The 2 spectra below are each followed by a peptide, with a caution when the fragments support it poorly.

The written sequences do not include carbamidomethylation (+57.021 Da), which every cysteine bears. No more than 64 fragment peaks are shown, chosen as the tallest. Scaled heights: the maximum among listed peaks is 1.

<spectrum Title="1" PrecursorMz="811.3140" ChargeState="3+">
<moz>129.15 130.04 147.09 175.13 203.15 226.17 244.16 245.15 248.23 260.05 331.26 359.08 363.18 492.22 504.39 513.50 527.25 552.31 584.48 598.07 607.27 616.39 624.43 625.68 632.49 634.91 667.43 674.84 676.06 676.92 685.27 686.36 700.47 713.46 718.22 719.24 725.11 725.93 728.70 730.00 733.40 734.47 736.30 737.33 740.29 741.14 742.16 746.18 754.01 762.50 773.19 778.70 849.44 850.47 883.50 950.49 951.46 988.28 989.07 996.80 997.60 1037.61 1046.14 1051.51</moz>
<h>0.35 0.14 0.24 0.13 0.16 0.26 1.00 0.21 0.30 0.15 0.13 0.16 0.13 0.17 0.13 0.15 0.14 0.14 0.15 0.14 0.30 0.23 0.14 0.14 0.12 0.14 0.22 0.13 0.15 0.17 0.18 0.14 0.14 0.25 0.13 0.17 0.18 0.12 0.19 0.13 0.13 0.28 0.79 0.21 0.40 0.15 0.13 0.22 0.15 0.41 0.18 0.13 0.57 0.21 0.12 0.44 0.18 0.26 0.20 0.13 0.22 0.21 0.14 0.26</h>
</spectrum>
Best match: SDGVKESS(+79.97)ES(+79.97)TNTTIEDEDTK
Match confidence: speculative
Other contenders: SDGVKES(+79.97)SES(+79.97)TNTTIEDEDTK (speculative); SDGVKES(+79.97)S(+79.97)ESTNTTIEDEDTK (speculative); SDGVKESS(+79.97)EST(+79.97)NTTIEDEDTK (speculative)
Precursor neutral mass: 2430.920 Da
What each peak is (best match): {"b(5)++": 244.16, "y(6)": 736.30, "y(7)": 849.44, "y(8)": 950.49, "y(1)-H2O": 129.15, "y(5)": 607.27, "y(2)": 248.23, "y(9)": 1051.51, "y(1)": 147.09, "b(6)": 616.39, "y(17)++": 1037.61, "y(6) M+1": 737.33, "y(7) M+1": 850.47, "y(8) M+1": 951.46, "y(4)": 492.22, "b(2)": 203.15, "b(3)": 260.05, "parent-H3PO4+++": 778.70, "a(2)": 175.13, "y(3)": 363.18}

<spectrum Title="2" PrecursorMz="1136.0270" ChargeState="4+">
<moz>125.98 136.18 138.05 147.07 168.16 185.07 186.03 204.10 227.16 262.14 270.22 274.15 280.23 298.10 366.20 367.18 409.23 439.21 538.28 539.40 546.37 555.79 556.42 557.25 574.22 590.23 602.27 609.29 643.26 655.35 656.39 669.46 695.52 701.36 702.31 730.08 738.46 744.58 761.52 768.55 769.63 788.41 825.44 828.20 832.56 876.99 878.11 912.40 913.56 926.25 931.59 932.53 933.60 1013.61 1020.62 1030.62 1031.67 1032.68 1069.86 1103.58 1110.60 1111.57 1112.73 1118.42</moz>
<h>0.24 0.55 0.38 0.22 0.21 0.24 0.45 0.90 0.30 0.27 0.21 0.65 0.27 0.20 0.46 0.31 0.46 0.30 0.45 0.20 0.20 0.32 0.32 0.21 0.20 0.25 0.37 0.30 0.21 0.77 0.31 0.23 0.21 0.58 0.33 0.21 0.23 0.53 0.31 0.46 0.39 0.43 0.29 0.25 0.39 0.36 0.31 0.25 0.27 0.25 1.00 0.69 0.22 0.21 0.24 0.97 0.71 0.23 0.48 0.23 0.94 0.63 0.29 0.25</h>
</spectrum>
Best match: AVVTGQVLYVPDPEYVSSVESSPSLS(+79.97)PVSPLS(+79.97)PTSSEAEFDK
Match confidence: speculative
Other contenders: AVVTGQVLYVPDPEYVSSVESS(+79.97)PSLSPVSPLS(+79.97)PTSSEAEFDK (speculative); AVVTGQVLYVPDPEYVSSVESSPSLSPVS(+79.97)PLS(+79.97)PTSSEAEFDK (speculative); AVVTGQVLYVPDPEYVSSVESSPS(+79.97)LSPVSPLS(+79.97)PTSSEAEFDK (speculative)
Precursor neutral mass: 4540.079 Da
What each peak is (best match): {"b(9)": 931.59, "b(10)": 1030.62, "y(10) or b(21)++": 1110.60, "b(7)": 655.35, "b(10) M+1": 1031.67, "b(9) M+1": 932.53, "Imm-Y": 136.18, "y(13)++": 744.58, "b(8)": 768.55, "y(3)": 409.23, "y(4)": 538.28, "b(6)": 556.42, "y(10)++": 555.79, "b(7) M+1": 656.39, "y(5)": 609.29, "y(7)": 825.44, "b(9)-H2O": 913.56, "y(2)": 262.14, "y(8)": 912.40, "y(19)-H3PO4++": 1020.62, "y(6)": 738.46, "y(1)": 147.07, "b(3)": 270.22, "b(10)-NH3 or y(9)": 1013.61, "y(13)-H3PO4++": 695.52, "y(4) M+1": 539.40}

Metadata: The specimen is from Homo sapiens. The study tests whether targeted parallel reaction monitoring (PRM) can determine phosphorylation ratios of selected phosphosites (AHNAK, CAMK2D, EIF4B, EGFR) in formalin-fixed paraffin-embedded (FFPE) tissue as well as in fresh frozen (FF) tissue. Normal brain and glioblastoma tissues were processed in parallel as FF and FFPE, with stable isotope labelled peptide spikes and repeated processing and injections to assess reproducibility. Tissue sections lysed in Rapigest (FFPE after xylene/ethanol deparaffinisation, 90°C), reduced, alkylated, trypsin digested, spiked with SIL peptides, C18 desalted and Fe-NTA enriched on AssayMAP Bravo; PRM on Orbitrap Fusion Lumos. Instrument: Orbitrap Fusion Lumos. Fragments were measured at unit resolution, so match them within 0.5 m/z.